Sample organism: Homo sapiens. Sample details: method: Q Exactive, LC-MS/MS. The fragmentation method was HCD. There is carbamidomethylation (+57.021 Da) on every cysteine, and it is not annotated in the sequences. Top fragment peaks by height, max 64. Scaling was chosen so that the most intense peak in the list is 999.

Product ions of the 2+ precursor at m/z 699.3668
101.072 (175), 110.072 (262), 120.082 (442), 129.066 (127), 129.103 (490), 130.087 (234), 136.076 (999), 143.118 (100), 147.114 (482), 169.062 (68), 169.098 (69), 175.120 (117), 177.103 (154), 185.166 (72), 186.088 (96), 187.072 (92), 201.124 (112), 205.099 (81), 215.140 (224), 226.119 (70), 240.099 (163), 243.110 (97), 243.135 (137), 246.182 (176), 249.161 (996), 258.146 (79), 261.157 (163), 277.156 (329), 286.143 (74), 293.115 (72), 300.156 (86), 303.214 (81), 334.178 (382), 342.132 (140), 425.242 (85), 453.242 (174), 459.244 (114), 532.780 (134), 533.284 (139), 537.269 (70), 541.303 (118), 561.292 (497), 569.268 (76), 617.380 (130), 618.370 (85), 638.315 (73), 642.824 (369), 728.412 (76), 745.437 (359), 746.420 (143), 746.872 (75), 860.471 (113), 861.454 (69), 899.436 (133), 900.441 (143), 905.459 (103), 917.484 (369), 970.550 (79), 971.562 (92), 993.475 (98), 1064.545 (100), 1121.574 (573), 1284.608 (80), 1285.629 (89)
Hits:
* IYGFGDQSNLRK, very strong
PTMs: none
Elemental formula: C62H96N18O19
Theoretical neutral mass: 1396.7099 Da
Explained intensity: 64%
Cleavages seen: 9 of 11
Measured neutral mass: 1396.719 Da
Fragment ions:
136.076	imm Y
249.161	a2
1121.574	y10
561.292	y10^2
129.103	y1-H2O
147.114	y1
120.082	imm F
334.178	b3
917.484	y8
642.824	y11^2
745.437	y6
277.156	b2
130.087	y1-NH3
101.072	imm Q
177.103	int. GF-CO
533.284	y9^2 iso1
532.780	y9^2
617.380	y5
459.244	y8^2
860.471	y7
1064.545	y9
205.099	int. GF
303.214	y2
728.412	y6-NH3